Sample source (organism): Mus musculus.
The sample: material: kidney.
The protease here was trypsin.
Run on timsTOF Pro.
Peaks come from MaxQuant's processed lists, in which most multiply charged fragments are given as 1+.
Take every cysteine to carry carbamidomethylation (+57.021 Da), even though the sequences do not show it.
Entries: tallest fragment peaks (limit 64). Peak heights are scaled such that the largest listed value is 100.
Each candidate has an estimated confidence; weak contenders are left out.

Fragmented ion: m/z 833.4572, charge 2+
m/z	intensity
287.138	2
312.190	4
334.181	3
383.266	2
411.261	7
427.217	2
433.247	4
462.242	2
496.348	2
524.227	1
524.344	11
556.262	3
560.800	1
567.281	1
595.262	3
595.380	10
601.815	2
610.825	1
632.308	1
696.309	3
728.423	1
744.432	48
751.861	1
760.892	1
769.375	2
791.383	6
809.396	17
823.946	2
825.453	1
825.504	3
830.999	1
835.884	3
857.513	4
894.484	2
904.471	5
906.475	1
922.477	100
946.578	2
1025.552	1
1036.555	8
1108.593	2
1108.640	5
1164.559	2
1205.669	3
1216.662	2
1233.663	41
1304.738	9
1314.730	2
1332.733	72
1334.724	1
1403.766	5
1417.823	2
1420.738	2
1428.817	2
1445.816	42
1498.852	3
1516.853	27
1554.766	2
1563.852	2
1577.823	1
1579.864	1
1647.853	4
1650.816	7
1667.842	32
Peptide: EWAHATIIPK(hib)VLAM - strong
Modified residues: hydroxyisobutyrylation on K10
Calculated mass: 1664.8960 Da
Precursor error: +2.3 ppm
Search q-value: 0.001
Observed mass: 1664.900 Da
Peptide ends: one end was not made by the enzyme
Order not fixed by the main ion series: E1-H4, P9-K10
Peaks accounted for: int. PK(hib) = 312.19 | y3 = 334.18 | int. PK(hib)V = 411.26 | y4 = 433.25 | b4 = 524.23 | int. IPK(hib)V = 524.34 | b5 = 595.26 | int. PK(hib)VLA = 595.38 | b6 = 696.31 | y6 = 744.43 | b7-H2O = 791.38 | b7 = 809.40 | y7 = 857.51 | a8 = 894.48 | b8-H2O = 904.47 | b8 = 922.48 | a10 = 1205.67 | b10 = 1233.66 | a11 = 1304.74 | b11-H2O = 1314.73 | b11 = 1332.73 | a12 = 1417.82 | b12 = 1445.82 | b13-H2O = 1498.85 | b13 = 1516.85